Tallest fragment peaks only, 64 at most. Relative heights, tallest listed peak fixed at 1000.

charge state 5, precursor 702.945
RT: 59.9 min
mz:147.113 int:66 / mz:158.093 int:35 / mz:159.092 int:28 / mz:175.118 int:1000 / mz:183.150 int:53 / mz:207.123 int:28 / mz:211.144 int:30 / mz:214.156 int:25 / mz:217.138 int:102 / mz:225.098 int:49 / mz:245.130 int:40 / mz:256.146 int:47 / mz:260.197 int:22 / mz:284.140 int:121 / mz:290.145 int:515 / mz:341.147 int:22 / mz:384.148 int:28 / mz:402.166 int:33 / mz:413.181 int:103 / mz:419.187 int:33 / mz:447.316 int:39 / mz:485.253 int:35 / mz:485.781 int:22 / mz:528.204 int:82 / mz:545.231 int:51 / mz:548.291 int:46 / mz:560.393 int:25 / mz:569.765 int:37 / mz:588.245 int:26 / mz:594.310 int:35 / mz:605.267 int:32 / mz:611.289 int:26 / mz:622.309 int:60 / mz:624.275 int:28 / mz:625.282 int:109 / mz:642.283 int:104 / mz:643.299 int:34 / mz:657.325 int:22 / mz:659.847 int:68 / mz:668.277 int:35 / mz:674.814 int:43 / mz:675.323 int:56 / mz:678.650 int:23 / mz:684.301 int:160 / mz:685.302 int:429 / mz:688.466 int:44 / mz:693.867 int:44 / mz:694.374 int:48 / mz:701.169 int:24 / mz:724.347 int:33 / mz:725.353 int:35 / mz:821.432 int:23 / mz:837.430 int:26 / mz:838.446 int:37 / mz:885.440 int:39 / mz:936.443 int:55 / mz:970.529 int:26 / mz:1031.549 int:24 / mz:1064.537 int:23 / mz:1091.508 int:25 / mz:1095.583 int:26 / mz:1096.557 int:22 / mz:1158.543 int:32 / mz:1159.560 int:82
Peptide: HSLFHPEDTGQVFQVSHSFPHPLYDM(ox)SLLK as its M+1 isotope, 0.80; HSLFHPEDTGQVFQ(deam)VSHSFPHPLYDM(ox)SLLK, 0.10
Deamidation and a 13C precursor both add about 1 Da.
From protein: Prostate-specific antigen (KLK3, P07288); Neutral mass: 3509.689 Da (M+1 peak)
Interpreted peaks, taking the likeliest candidate: y1 at 147.113, b2 at 225.098, y2 at 260.197, b4 at 485.253, y9++ at 548.291, b5 at 622.309, b11++ at 625.282, b12++ at 674.814, b18+++ at 678.650, y7 at 885.440, y9 at 1095.583

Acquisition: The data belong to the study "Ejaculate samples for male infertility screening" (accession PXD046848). Sample from Homo sapiens. The digest was prepared with trypsin. Tandem mass spectra were obtained on Q Exactive HF.